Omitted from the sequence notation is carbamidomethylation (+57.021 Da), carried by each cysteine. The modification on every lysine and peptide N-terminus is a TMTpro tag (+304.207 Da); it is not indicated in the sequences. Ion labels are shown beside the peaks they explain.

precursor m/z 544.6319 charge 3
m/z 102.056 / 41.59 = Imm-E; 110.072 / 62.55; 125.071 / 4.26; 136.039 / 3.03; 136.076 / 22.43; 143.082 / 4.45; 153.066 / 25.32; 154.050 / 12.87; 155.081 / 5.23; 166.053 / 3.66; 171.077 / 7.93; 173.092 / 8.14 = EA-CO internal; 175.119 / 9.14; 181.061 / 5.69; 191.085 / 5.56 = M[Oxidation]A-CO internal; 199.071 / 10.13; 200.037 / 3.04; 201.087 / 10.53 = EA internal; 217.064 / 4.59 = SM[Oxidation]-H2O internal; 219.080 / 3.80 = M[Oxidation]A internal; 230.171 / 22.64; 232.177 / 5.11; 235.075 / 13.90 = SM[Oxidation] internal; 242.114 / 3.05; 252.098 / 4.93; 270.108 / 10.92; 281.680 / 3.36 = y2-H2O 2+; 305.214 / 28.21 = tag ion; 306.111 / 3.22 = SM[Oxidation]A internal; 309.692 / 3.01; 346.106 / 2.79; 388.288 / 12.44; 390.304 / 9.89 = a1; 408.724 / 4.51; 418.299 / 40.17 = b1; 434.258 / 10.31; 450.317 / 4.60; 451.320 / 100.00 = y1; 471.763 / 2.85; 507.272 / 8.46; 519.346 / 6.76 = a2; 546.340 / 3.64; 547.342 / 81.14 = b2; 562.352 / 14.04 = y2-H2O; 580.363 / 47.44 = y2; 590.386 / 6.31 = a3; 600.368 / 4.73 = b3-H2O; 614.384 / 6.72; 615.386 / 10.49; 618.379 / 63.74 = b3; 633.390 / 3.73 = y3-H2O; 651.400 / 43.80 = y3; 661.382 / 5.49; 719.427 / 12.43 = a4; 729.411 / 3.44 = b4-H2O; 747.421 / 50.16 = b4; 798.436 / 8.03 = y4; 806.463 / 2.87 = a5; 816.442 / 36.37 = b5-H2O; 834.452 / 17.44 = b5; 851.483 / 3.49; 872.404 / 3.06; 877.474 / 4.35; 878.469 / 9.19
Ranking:
1. IEAESM[Oxidation]AEK, confident
Monoisotopic mass: 1630.8733 Da
Mass error: +0.3 ppm
Matched intensity: 68%
Cleavages seen: 8 of 8
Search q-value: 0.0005
Observed mass: 1630.874 Da

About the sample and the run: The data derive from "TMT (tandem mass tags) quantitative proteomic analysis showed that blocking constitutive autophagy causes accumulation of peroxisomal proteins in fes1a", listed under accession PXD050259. organism=Arabidopsis thaliana. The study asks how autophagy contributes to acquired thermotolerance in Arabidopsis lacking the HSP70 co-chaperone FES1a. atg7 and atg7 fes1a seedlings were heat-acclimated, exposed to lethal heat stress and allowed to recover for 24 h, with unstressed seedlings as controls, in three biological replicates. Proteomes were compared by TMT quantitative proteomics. Sample conditions: material: seedlings; medium: MS solid medium. Digestion of the proteins employed trypsin. Tandem mass spectra were obtained on Q Exactive HF by means of HCD fragmentation.